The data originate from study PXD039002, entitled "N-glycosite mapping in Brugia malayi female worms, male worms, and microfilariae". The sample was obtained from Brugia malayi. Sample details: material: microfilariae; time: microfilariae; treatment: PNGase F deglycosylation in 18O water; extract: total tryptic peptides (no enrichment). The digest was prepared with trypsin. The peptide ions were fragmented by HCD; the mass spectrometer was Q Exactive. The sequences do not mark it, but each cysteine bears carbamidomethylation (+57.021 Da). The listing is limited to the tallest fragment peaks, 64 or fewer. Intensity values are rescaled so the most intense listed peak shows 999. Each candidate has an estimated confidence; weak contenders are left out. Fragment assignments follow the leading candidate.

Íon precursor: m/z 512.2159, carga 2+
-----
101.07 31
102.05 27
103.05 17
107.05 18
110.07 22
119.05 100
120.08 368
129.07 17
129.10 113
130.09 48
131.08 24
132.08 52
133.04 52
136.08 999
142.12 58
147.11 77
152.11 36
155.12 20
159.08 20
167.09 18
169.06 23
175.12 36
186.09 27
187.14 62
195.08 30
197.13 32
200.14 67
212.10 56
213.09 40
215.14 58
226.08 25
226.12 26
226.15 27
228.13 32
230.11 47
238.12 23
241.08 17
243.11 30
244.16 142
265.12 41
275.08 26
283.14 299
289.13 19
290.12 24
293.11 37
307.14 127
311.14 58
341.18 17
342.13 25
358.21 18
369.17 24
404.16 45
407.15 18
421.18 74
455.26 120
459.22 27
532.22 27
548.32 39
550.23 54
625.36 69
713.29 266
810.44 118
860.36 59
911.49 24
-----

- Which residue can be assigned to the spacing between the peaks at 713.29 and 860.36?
  For a gap of 147.07, the match is phenylalanine (F), with residue mass 147.07.

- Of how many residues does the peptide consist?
  It has 7 residues.

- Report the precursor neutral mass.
  Applying (m/z − 1.00728) × 2 yields 1022.417 Da.

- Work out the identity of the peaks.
  102.05 E immonium, 120.08 F immonium, 129.10 y_1-H2O, 130.09 y_1-NH3, 133.04 C(cam) immonium, 136.08 Y immonium, 147.11 y_1, 265.12 internal YE-CO, 275.08 internal NC, 283.14 a_2, 289.13 y_2-H2O, 290.12 y_2-NH3, 293.11 internal YE, 307.14 y_2, 311.14 b_2, 404.16 y_3-NH3, 407.15 internal YEN, 421.18 y_3, 532.22 y_4-H2O, 550.23 y_4, 713.29 y_5, 860.36 y_6

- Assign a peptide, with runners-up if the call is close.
  YFYENCK
Posterior probability: 0.99
Probably mixed in: LTGQGLPNPK, 2+, precursor 512.79. Ions: 215.14 b_2, 244.16 y_2, 358.21 y_3, 455.26 y_4, 625.36 y_6, 810.44 y_8, 911.49 y_9